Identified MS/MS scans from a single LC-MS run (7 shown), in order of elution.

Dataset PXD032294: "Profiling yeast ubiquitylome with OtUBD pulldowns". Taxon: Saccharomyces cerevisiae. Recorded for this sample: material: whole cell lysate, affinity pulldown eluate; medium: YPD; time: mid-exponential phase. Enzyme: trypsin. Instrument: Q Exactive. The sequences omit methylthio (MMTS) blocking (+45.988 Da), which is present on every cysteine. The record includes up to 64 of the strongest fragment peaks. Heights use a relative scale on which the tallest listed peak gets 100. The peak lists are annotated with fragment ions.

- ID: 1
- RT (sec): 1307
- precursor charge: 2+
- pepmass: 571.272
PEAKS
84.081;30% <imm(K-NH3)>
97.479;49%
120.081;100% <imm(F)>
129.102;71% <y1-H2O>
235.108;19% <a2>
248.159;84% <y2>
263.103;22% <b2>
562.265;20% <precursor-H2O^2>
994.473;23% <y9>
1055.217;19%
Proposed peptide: FDSTAKEDTK - 0.90
Protein's organism: Saccharomyces cerevisiae

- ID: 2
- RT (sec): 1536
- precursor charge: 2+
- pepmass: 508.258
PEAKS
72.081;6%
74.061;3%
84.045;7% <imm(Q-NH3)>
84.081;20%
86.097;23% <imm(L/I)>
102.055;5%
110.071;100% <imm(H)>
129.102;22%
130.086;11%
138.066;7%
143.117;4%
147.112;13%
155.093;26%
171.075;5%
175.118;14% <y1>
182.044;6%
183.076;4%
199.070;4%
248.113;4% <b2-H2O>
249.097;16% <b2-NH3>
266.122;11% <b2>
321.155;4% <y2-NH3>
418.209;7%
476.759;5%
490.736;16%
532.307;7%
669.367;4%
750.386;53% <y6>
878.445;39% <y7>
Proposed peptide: HQGQNIYR - 0.90
Protein's organism: Saccharomyces cerevisiae

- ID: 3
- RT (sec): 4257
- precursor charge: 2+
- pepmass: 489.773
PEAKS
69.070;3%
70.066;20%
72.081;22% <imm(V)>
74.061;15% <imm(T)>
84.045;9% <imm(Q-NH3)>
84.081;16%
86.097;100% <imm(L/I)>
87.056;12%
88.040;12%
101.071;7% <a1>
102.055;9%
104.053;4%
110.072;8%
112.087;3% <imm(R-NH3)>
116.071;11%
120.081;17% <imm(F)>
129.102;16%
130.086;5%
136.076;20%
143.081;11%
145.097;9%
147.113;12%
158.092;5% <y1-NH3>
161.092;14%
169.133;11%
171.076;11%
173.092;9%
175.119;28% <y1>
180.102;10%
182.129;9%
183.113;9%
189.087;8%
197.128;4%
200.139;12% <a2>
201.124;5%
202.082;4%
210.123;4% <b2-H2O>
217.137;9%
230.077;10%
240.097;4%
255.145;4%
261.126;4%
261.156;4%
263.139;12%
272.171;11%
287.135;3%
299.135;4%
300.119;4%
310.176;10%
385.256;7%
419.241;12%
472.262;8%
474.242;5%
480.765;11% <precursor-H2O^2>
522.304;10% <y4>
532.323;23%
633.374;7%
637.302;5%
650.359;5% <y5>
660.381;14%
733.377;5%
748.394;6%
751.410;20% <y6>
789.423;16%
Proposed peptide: QVTQSLFR - 0.99
Protein's organism: Saccharomyces cerevisiae

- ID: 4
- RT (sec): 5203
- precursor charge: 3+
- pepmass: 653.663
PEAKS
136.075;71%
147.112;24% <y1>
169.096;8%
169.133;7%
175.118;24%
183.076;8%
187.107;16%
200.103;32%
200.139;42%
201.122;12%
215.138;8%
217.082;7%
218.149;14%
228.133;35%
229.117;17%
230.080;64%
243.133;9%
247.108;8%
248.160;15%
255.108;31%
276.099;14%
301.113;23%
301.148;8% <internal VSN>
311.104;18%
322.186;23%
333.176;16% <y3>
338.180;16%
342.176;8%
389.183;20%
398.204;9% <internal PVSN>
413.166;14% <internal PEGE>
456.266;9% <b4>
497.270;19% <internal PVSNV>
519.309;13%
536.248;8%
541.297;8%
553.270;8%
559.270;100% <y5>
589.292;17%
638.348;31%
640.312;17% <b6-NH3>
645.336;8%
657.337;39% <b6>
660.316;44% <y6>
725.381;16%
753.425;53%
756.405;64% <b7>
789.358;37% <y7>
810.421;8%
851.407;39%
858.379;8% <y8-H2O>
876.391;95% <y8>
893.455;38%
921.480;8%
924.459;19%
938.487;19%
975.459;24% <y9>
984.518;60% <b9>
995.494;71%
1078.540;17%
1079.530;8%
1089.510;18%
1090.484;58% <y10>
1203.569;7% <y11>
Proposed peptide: KMPVSNVIDVSETPEGEK - 0.99
Protein's organism: Saccharomyces cerevisiae

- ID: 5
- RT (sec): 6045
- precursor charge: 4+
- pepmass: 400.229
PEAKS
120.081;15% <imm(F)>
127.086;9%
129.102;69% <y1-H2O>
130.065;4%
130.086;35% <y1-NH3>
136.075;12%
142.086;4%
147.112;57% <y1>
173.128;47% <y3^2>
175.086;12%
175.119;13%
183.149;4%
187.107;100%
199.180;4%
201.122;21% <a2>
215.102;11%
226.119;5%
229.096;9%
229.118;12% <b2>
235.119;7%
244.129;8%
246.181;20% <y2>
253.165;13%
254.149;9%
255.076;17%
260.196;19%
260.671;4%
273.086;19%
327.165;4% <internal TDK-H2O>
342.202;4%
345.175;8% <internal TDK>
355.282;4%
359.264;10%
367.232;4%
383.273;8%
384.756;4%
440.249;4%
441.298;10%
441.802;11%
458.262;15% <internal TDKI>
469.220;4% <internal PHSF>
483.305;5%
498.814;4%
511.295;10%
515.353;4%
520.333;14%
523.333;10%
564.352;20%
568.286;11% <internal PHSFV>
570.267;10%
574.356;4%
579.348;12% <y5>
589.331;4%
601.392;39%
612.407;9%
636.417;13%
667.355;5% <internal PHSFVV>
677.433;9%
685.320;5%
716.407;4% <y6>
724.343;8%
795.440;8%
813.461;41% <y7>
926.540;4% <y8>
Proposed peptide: IDVTDKIPHSFVVK - 0.99
Protein's organism: Saccharomyces cerevisiae

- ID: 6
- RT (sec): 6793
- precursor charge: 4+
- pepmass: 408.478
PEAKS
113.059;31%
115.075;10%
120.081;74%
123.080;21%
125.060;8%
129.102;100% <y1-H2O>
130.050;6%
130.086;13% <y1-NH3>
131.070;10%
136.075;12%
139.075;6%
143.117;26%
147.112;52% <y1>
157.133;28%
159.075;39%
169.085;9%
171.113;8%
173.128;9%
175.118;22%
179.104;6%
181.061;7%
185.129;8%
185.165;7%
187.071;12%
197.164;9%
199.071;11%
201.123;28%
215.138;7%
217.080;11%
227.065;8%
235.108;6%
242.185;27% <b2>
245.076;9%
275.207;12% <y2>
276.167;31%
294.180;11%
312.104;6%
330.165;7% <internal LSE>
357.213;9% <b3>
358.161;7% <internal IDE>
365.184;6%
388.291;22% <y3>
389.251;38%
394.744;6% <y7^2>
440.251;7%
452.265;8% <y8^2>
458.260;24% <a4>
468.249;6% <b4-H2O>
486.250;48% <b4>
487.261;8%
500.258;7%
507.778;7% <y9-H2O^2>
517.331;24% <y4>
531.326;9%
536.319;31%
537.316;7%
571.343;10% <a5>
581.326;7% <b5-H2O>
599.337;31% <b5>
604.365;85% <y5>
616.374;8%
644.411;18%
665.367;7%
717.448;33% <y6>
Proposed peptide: KIDELEDALSELKK - 0.99
Protein's organism: Saccharomyces cerevisiae

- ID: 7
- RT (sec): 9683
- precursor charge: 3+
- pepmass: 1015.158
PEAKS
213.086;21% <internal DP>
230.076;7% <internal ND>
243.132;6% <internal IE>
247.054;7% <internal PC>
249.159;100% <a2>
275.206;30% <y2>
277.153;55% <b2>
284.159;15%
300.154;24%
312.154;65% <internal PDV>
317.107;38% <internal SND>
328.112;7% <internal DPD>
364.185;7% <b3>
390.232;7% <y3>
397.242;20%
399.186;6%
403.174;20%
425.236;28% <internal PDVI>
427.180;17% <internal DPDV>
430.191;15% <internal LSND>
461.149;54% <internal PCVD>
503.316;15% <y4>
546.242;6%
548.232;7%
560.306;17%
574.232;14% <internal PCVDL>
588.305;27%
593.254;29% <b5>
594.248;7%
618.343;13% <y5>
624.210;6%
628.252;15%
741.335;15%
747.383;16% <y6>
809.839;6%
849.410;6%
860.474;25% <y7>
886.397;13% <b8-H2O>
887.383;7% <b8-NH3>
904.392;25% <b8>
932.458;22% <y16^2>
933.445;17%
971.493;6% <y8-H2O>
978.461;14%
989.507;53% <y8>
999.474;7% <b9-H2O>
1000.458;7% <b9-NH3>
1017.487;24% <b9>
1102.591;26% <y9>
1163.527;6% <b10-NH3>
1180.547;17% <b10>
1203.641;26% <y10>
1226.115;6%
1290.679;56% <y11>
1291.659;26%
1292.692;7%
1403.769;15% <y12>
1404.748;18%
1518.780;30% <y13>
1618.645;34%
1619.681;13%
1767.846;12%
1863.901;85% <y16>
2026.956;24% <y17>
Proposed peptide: YLSNDPDVIYPCVDLSTIEIEDIDKK - 0.99
Protein's organism: Saccharomyces cerevisiae